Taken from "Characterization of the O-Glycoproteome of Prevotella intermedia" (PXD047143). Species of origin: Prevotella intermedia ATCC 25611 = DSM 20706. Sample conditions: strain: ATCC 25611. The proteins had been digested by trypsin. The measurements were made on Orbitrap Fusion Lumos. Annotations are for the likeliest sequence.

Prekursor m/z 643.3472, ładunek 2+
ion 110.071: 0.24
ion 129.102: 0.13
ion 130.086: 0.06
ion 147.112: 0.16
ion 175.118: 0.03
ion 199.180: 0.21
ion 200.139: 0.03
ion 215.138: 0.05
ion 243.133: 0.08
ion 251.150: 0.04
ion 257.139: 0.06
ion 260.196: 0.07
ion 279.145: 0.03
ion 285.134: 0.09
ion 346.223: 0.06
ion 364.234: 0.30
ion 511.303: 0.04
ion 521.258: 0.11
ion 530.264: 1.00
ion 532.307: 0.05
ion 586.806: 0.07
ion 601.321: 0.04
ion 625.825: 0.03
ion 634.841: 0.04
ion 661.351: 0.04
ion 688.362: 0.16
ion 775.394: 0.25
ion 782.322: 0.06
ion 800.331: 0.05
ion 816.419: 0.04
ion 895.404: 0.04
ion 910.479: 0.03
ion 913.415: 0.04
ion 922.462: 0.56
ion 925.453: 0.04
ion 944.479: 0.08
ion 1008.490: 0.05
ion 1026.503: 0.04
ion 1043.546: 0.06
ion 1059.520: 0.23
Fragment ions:
y1 +K 147.112
y2 +I 260.196
y5 +NGT 532.307
y6 +E 661.351
y7 +N 775.394
y8 +F 922.462
y9 +H 1059.520
y9^2 530.264
y10^2 +I 586.806
b3 +LIH 364.234
b4 +F 511.303
b8 925.453
b9 +T 1026.503
y1-H2O 129.102
y1-NH3 130.086
y9-H2O^2 521.258
b3-H2O 346.223
b9-H2O 1008.490
a2 199.180
p-NH3^2 634.841
TI internal 215.138
IH internal 251.150
HF-CO internal 257.139
HF internal 285.134
H immonium 110.071
Candidate sequences:
- LIHFNENGTIK, probability 99%
Modified residues: none | Calculated monoisotopic mass: 1284.6826 Da | Intensity explained: 83% | Bonds covered: 9 of 10 | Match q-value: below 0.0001 | Observed mass: 1284.680 Da